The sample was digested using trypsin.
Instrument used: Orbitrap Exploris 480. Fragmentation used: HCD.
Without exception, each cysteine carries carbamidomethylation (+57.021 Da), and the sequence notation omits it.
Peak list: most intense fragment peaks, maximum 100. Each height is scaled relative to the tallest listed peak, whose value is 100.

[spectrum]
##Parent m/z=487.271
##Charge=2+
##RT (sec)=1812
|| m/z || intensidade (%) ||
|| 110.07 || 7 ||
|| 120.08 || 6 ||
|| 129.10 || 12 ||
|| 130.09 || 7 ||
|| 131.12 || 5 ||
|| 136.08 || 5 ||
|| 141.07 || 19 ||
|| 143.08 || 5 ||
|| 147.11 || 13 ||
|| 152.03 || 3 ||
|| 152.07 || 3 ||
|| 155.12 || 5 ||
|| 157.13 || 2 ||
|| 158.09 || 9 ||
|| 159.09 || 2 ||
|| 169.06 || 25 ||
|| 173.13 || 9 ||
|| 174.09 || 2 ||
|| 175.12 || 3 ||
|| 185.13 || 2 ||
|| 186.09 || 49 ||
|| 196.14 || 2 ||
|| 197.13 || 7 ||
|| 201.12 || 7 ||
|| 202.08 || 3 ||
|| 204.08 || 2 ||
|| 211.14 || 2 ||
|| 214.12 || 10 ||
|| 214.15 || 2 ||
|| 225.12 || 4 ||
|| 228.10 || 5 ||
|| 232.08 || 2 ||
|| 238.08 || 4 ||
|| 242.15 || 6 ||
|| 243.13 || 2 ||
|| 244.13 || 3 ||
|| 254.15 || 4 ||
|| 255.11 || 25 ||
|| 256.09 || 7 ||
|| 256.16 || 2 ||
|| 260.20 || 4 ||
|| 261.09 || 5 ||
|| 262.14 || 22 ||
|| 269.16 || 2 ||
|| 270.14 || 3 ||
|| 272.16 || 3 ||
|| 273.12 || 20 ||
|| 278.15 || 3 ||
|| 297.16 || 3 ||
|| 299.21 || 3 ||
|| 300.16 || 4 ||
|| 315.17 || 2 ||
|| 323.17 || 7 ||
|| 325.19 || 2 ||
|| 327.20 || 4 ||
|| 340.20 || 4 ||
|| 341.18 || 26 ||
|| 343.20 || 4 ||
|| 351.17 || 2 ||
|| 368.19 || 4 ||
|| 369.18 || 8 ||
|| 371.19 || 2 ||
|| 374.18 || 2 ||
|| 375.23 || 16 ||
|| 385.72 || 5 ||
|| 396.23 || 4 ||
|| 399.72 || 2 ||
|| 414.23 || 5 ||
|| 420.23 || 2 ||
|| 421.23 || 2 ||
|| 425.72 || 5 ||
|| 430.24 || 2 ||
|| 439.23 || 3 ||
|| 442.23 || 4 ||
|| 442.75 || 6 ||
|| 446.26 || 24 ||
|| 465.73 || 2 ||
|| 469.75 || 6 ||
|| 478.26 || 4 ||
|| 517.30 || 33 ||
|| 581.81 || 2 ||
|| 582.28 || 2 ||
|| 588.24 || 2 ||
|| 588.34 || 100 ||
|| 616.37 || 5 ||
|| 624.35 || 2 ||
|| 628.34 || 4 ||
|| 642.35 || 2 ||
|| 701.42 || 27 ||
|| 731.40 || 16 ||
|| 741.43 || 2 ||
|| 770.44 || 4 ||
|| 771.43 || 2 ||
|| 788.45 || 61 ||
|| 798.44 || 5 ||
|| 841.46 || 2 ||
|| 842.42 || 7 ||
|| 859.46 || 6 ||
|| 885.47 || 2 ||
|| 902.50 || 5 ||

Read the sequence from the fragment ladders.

The precursor at m/z 487.271 with charge 2+ has a neutral mass of 972.527 Da.

y ladder, read from the C-terminal end, beginning with water plus a proton (19.018):
y1 147.11: +128.09 = K
y2 262.14: +115.03 = D
y3 375.23: +113.09 = L/I
y4 446.26: +71.03 = A
y5 517.30: +71.04 = A
y6 588.34: +71.04 = A
y7 701.42: +113.08 = L/I
y8 788.45: +87.03 = S
y9 902.50: +114.05 = N
Taking the last y ion from MH+ leaves 71.03 = A

b ladder, starting at 1.007 for a proton, read from the N-terminus:
b2 186.09: +185.08 = a gap that could be A + N, or G + Q
b3 273.12: +87.03 = S

ANSLAAALDK matches; calculated mass 972.524 Da. The masses do not tell L from I, so that choice is not read from the ladders.

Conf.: very high
Explained peaks:
  588.34 y6
  788.45 y8
  186.09 b2
  517.30 y5
  701.42 y7
  169.06 b2-NH3
  255.11 b3-H2O
  446.26 y4
  262.14 y2
  273.12 b3
  375.23 y3
  147.11 y1
  129.10 y1-H2O
  214.12 int. AAA
  173.13 int. SL-CO
  158.09 a2
  369.18 b4-NH3
  130.09 y1-NH3
  256.09 b3-NH3
  201.12 int. SL
  442.75 y9-H2O++
  385.72 y8-H2O++
  902.50 y9
  143.08 int. AA
  770.44 y8-H2O
  343.20 int. SLAA
  368.19 b4-H2O
  327.20 int. LAAA
  300.16 int. ALD
  478.26 prec-H2O++
  244.13 y2-H2O
  297.16 int. NSL-H2O
  202.08 int. NS
  439.23 b5-H2O
  185.13 int. LA
  157.13 int. LA-CO
  315.17 int. NSL
  371.19 int. AALD
  174.09 int. NS-CO
  256.16 int. LAA
  771.43 y8-NH3
  885.47 y9-NH3